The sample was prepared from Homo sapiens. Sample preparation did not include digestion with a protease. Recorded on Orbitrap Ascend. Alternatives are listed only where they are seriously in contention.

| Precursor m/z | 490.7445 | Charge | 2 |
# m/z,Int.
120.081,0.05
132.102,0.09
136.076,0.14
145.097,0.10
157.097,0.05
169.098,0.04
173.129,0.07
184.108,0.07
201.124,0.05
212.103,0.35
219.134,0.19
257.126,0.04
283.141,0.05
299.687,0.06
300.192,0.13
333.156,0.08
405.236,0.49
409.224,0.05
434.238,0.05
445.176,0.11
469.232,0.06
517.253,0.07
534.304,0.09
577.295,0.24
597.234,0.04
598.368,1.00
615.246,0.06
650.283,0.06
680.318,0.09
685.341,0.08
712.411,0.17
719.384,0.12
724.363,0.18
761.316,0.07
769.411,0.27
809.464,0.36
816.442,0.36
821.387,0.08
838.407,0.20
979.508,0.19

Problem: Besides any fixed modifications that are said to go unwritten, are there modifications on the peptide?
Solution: Modifications to report: none.

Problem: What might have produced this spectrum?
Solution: AANFSDRSL
Match confidence: firm
Not ruled out: none in contention

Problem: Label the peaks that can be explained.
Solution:
132.10,y1+
219.13,y2+
577.30,y5+
724.36,y6+
838.41,y7+
257.13,b3+
201.12,y2-H2O+
821.39,y7-NH3+
120.08,immonium F
Apparently also in the isolation window: YPGQPHPAL/2 at m/z 490.25, with y3+ 300.19, y5+ 534.30, b6+ 680.32, y7+ 719.38, y8+ 816.44